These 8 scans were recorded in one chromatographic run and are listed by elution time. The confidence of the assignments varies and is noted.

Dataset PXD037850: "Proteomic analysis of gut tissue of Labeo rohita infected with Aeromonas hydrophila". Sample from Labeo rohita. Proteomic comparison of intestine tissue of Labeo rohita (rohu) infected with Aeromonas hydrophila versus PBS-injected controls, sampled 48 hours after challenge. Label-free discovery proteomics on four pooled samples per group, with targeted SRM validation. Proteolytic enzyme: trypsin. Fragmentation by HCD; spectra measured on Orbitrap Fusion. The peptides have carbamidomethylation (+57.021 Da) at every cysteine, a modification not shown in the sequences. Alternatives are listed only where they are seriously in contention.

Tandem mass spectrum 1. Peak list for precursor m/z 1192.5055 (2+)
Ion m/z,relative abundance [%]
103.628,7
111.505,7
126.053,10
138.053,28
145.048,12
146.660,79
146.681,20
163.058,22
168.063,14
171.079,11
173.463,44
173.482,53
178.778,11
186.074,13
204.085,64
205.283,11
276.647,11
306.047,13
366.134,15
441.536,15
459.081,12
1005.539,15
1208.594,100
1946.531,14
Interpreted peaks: -
Assignment: not identified
Neutral mass: 2382.996 Da

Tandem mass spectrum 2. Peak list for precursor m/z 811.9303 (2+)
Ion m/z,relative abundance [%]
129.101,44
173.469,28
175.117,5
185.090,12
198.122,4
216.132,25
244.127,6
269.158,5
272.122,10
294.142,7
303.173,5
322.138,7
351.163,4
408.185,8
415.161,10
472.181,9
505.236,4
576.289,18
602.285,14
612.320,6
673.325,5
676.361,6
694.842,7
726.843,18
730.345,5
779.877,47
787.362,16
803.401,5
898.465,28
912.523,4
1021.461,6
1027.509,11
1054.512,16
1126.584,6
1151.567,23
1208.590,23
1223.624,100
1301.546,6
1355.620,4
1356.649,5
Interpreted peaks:
ion	m/z
y10	1223.624
b2	185.090
b3	272.122
y11^2+	676.361
y10^2+	612.320
y9	1126.584
a3	244.127
p-NH3^2+	803.401
Assignment: SPSKPEYPYRKSAL (possible)
Neutral mass: 1621.846 Da

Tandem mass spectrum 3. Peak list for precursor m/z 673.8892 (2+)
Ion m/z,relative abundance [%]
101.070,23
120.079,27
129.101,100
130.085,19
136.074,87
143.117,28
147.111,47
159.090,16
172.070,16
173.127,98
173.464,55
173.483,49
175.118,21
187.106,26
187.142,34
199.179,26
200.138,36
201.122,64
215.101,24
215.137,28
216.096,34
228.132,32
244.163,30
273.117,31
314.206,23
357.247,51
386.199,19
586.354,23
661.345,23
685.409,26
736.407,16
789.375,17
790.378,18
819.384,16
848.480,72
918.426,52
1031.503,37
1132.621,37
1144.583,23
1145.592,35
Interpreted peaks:
ion	m/z
y1-H2O	129.101
immonium Y	136.074
y7	848.480
y3	357.247
y1	147.111
y10	1132.621
a2	187.142
internal-TGN	273.117
a3	244.163
b2	215.137
y5	586.354
immonium Q	101.070
y1-NH3	130.085
b4	386.199
Assignment: LTGNLYVTQPLK (probable)
Bonds covered: 6 of 11
Neutral mass: 1345.764 Da
Probable co-eluting peptide: TVIIEQSWGSPK, charge 2, m/z 672.86; its peaks: b2 201.122, b3 314.206, y8 918.426, y9 1031.503, y10 1144.583

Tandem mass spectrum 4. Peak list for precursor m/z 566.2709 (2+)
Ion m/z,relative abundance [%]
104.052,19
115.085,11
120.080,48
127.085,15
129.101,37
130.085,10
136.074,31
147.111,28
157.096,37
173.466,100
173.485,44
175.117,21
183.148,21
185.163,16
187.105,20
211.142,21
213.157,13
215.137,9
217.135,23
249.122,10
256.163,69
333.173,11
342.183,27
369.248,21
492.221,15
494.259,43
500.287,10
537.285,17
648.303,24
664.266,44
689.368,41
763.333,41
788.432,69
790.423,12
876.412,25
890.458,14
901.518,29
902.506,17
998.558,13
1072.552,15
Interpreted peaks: -
Assignment: no peptide assigned
Neutral mass: 1130.527 Da

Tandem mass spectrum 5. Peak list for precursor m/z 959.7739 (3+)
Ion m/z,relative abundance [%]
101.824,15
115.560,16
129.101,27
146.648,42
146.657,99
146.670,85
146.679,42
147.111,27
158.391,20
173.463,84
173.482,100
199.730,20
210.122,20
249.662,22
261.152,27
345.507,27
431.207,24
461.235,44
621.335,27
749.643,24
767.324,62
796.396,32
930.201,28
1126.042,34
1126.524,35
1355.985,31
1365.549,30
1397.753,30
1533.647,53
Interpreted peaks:
ion	m/z
y14^2+	767.324
y14	1533.647
y4	461.235
y12	1365.549
y1-H2O	129.101
y2	261.152
y1	147.111
b4	431.207
Assignment: SLTEISEDEINLPASDDEDETIAENK (possible)
Neutral mass: 2876.300 Da

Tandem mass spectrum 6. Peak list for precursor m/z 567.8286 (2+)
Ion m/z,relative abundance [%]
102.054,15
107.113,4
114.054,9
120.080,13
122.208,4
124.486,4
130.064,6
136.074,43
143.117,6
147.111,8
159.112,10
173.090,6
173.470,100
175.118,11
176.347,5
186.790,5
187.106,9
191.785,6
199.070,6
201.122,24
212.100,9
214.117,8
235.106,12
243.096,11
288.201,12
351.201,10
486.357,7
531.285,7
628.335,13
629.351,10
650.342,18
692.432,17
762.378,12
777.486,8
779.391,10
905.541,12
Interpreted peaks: -
Assignment: unassigned
Neutral mass: 1133.643 Da

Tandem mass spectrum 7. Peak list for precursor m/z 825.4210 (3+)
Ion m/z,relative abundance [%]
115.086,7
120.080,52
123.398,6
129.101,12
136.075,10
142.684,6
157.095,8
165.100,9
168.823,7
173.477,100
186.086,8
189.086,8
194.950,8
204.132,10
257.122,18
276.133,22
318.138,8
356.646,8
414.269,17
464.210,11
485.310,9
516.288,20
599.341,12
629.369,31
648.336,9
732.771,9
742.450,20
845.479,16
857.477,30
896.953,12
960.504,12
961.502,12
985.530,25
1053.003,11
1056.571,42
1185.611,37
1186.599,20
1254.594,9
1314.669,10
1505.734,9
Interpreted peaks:
ion	m/z
immonium F	120.080
y10-NH3	1056.571
b3	257.122
y4	414.269
y8	845.479
y9 13C	961.502
y9	960.504
y1-H2O	129.101
y6	599.341
y19^2+	1053.003
immonium Y	136.075
y2	204.132
b12	1254.594
y5	485.310
a2	115.086
Assignment: AANLYASHPEAEFLDFVNAPIGK (probable)
Bonds covered: 9 of 22
Neutral mass: 2473.241 Da

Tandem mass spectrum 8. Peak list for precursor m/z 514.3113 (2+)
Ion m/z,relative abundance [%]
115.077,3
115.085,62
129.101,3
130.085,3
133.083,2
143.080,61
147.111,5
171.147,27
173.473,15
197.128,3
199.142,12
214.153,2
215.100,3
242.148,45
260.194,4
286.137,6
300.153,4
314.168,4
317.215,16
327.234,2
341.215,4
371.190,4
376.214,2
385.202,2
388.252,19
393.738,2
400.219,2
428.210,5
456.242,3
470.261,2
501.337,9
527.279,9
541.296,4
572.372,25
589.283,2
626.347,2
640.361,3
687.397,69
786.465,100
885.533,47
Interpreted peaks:
ion	m/z
y6	687.397
y3	388.252
b5	527.279
y4	501.337
y1	147.111
b3	341.215
internal-LEG	300.153
y1-H2O	129.101
b6	640.361
y1-NH3	130.085
b4	470.261
Assignment: NLLEGLLQK (possible)
Neutral mass: 1026.608 Da